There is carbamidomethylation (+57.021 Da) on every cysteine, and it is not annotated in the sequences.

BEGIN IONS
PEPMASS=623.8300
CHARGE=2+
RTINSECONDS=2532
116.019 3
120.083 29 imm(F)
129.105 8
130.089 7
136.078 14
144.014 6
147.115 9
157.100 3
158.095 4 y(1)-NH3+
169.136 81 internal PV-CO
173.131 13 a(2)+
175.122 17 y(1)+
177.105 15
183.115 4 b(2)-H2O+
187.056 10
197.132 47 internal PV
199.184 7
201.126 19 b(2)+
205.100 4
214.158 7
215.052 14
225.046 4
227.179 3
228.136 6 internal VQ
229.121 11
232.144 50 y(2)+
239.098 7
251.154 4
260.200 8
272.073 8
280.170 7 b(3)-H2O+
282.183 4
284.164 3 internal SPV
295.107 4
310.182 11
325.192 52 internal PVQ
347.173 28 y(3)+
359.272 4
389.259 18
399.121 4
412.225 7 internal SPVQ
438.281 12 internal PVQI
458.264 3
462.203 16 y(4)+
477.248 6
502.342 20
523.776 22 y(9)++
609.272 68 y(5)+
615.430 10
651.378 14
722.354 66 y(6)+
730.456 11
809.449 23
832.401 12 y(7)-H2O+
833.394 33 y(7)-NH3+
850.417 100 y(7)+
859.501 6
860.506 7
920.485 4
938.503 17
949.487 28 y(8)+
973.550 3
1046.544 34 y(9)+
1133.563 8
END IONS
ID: LSPVQIFDDGR
Probability: 99%
Modified residues: none
Elemental formula: C55H87N15O18
Calculated monoisotopic mass: 1245.6354 Da
Explained intensity: 70%
Cleavages seen: 9 of 10
Organism: Homo sapiens

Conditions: Sample from Homo sapiens. Fragmentation mode: HCD.